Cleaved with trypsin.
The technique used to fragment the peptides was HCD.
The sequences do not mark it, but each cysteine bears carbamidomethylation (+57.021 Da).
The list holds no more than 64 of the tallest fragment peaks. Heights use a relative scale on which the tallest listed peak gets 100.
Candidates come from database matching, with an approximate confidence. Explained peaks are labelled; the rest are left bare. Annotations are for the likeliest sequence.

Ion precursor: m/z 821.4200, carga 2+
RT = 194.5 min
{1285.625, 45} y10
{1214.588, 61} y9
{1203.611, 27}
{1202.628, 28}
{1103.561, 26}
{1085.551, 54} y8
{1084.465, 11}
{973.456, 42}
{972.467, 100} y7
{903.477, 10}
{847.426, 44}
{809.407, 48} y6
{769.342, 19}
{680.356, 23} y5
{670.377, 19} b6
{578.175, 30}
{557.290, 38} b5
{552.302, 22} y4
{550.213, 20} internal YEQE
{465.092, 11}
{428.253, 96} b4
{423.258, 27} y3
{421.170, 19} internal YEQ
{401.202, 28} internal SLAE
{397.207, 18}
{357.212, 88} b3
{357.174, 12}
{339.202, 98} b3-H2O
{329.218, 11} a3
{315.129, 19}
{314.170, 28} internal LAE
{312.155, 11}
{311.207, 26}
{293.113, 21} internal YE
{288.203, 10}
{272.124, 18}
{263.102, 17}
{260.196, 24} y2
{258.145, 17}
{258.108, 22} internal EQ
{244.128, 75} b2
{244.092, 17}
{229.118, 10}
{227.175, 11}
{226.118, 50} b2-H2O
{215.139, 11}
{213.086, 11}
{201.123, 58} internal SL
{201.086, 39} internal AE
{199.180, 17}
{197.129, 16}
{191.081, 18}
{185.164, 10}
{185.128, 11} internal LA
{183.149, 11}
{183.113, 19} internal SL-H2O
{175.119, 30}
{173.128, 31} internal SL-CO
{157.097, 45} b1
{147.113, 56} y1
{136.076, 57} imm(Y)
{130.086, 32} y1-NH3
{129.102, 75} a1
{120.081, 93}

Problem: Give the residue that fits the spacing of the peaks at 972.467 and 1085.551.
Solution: Here the gap is 113.084, a match for leucine or isoleucine (L/I) with its residue mass of 113.084.

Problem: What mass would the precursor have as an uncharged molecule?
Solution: Multiplying (m/z − 1.00728) by 2 gives a neutral mass of 1640.825 Da.

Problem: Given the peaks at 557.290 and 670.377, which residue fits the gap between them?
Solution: Subtraction gives 113.087, which matches the residue mass of leucine or isoleucine (L/I) (113.084).

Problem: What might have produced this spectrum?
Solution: (+43.01)-LSLAEIYEQEYIK (firm, 99%)

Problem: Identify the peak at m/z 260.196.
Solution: The ion y2 gives the peak at m/z 260.196; it corresponds to the last 2 residues (IK), charge 1+.